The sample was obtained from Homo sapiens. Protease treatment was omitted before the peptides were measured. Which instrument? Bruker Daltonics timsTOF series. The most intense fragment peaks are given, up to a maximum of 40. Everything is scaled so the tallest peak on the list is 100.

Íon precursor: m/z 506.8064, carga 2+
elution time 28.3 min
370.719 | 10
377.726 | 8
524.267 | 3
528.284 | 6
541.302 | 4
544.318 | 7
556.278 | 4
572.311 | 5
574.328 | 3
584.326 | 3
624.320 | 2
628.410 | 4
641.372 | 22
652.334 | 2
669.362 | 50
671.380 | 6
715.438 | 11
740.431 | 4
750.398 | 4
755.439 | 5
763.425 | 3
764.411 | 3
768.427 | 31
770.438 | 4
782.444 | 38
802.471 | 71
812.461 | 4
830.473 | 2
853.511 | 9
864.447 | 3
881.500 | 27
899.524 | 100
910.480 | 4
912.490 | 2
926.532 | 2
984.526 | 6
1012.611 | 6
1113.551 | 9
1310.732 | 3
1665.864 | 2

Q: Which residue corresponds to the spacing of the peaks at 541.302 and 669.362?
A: Measured gap 128.060 versus residue mass 128.059: a match to glutamine (Q).

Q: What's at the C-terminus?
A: That is leucine or isoleucine (L/I).

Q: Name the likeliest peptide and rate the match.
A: LPSSRQLVL
Conf.: 0.99

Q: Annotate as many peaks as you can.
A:
899.52	y(8)
802.47	y(7)
669.36	b(6)
782.44	b(7)
641.37	a(6)
715.44	y(6)
1012.61	precursor
556.28	int PSSRQ
628.41	y(5)
541.30	b(5)
652.33	b(6)-NH3

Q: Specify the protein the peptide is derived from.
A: DnaJ homolog subfamily C member 13 (DNAJC13, O75165), residues 1826 to 1834.